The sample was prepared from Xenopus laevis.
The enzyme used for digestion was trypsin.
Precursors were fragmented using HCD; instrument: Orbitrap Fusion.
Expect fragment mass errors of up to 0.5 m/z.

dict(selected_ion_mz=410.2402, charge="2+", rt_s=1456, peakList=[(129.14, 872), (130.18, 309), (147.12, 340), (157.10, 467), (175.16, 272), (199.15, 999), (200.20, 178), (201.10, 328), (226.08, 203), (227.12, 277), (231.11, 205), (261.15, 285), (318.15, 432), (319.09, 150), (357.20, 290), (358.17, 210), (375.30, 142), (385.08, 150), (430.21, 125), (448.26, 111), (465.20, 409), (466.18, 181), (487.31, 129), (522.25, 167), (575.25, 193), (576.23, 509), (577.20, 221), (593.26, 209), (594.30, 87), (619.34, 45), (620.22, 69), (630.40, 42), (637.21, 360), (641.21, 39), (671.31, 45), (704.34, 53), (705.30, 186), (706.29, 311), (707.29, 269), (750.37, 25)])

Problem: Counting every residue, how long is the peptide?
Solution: Residues: 7.

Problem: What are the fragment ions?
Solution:
m/z 129.14: y(1)-18
m/z 147.12: y(1)
m/z 199.15: a(2)
m/z 227.12: b(2)
m/z 261.15: y(2)
m/z 318.15: y(3)
m/z 465.20: y(4)
m/z 575.25: y(5)-18
m/z 593.26: y(5)
m/z 594.30: y(5) iso1
m/z 706.29: y(6)

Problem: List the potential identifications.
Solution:
* ILQFGNK	99%

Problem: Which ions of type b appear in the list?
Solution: b2.

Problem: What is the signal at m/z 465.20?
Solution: For m/z 465.20, the assignment is y(4): the last 4 residues (FGNK), charge 1+.

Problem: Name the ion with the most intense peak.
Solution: The signal at m/z 199.15 is annotated a(2): the first 2 residues (IL), charge 1+, minus CO.